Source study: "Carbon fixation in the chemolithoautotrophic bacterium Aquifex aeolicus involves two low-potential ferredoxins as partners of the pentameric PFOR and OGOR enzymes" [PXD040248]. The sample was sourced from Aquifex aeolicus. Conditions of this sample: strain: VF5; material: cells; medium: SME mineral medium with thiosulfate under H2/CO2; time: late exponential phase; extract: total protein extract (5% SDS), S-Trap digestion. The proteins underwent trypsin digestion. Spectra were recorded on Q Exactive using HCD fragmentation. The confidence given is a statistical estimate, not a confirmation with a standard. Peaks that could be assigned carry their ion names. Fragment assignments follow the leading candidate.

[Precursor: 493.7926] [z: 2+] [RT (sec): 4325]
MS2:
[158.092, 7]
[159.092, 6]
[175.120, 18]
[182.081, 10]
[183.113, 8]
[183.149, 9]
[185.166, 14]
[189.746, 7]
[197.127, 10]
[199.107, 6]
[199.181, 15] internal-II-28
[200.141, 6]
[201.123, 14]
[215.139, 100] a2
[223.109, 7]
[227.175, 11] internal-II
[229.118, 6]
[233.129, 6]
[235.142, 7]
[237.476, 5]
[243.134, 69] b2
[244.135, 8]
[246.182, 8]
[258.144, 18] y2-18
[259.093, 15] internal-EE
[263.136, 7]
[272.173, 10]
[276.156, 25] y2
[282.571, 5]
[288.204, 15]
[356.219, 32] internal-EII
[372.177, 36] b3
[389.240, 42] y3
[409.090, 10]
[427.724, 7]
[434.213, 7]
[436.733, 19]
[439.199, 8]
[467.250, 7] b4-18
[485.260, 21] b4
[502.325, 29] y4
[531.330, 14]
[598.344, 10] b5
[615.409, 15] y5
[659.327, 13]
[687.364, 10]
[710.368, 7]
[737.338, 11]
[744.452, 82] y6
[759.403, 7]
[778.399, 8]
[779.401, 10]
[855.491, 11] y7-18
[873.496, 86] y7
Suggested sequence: IEEIIIEK [confident]
Molecular formula: C45H79N9O15 | Backbone bonds with an ion: 6 of 7 | Protein's organism: Aquifex aeolicus | Residues whose order the peaks leave open: E7-K8